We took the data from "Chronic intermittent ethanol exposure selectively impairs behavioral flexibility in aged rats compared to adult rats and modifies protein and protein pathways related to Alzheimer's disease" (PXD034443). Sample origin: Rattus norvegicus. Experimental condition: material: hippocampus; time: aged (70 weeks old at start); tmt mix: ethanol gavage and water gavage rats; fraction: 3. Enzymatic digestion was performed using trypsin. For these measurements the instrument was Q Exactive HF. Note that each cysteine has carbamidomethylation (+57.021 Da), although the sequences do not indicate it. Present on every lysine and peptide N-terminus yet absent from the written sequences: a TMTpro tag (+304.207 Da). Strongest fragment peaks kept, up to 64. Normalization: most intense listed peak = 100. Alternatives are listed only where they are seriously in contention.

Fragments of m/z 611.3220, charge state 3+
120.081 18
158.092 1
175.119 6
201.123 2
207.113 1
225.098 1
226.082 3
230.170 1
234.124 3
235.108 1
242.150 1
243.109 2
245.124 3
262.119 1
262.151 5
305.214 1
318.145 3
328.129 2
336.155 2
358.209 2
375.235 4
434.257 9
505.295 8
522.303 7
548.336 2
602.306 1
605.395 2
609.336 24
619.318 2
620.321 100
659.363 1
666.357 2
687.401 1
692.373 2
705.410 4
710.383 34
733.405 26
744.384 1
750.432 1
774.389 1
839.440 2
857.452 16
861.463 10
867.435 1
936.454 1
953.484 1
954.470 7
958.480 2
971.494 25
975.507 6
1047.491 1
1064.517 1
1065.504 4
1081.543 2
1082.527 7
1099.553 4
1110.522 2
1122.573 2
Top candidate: EADIQNFTSFISR
Certainty: almost certain
PTMs: only the fixed ones
Cleavages seen: 12 of 12
Order not fixed by the main ion series: none
Fragment matches:
imm F	120.081
y1-NH3	158.092
y1	175.119
int. IS	201.123
int. SF-CO	207.113
int. NF-CO	234.124
int. SF	235.108
int. IQ	242.150
int. QN	243.109
y2-NH3	245.124
int. NF	262.119
y2	262.151
intact tag	305.214
int. FTS-H2O	318.145
int. FTS	336.155
y3-NH3	358.209
y3	375.235
b1	434.257
b2	505.295
y4	522.303
b3-H2O	602.306
y5	609.336
b3	620.321
y6-H2O	692.373
a4	705.410
y6	710.383
b4	733.405
y7-H2O	839.440
y7	857.452
b5	861.463
y8-H2O	953.484
y8-NH3	954.470
b6-NH3	958.480
y8	971.494
b6	975.507
y9-H2O	1081.543
y9-NH3	1082.527
y9	1099.553
b7	1122.573